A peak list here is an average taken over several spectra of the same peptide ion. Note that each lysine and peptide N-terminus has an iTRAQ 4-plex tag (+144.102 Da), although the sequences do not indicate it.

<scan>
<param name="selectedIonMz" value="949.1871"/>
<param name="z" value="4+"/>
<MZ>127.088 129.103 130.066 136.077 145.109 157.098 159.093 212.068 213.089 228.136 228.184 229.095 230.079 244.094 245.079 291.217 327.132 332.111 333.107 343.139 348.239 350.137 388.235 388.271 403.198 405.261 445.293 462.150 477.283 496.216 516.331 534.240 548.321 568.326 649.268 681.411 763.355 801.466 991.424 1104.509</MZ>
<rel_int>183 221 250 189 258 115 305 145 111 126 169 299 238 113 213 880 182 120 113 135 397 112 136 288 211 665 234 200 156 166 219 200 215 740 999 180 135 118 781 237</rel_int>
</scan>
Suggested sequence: EEMDINDLIFSDVNNNIFENNEDDEIYNK, 0.90
Modified residues: only the fixed ones
Theoretical neutral mass: 3792.7192 Da
Bond coverage: 9 of 28
Residues whose order the peaks leave open: E1-E2, I5-D7, I9-E25
Fragment matches:
ion	m/z
y1	291.217
y2	405.261
y3	568.326
y4	681.411
b2	403.198
b3	534.240
b4	649.268
b7	991.424
b8	1104.509
y2-17	388.235
int IN	228.136
int NN	229.095
int ND	230.079
int EN	244.094
int ED	245.079
int NNN	343.139
int FSD	350.137
Imm-Y	136.077
tag ion	145.109

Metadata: Sample from Plasmodium falciparum. Which fragmentation method? HCD.